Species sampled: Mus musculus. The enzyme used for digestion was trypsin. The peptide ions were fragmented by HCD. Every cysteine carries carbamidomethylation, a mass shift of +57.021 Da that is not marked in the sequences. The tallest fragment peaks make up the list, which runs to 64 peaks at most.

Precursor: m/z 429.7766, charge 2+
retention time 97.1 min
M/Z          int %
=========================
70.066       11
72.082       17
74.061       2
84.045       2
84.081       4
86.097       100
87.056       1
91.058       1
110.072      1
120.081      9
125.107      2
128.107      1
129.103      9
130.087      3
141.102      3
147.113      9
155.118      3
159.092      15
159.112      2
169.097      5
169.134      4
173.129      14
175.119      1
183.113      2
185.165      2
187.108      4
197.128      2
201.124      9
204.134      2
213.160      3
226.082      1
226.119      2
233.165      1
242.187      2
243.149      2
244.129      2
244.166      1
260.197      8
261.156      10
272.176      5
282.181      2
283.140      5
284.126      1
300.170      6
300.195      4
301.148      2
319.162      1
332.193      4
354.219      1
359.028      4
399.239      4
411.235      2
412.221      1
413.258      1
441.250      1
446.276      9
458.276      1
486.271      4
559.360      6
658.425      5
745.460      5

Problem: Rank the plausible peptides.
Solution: LSVLWLK
Confidence: secure, 99%

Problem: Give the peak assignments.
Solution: 72.082 V immonium, 84.081 K-NH3 immonium, 86.097 L/I immonium, 129.103 y1-H2O, 130.087 y1-NH3, 147.113 y1, 159.092 W immonium, 159.112 internal SV-CO, 169.097 internal SV-H2O, 173.129 a2, 183.113 b2-H2O, 185.165 internal VL-CO, 187.108 internal SV, 201.124 b2, 213.160 internal VL, 242.187 y2-H2O, 260.197 y2, 272.176 internal LW-CO, 282.181 b3-H2O, 300.170 internal LW, 300.195 b3, 399.239 internal VLW, 413.258 internal LWL, 446.276 y3, 486.271 internal SVLW, 559.360 y4, 658.425 y5, 745.460 y6

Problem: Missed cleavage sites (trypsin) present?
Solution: No missed cleavages.

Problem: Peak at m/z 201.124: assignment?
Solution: m/z 201.124 is due to b2, that is, the first 2 residues (LS), charge 1+.

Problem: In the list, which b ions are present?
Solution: b2 and b3.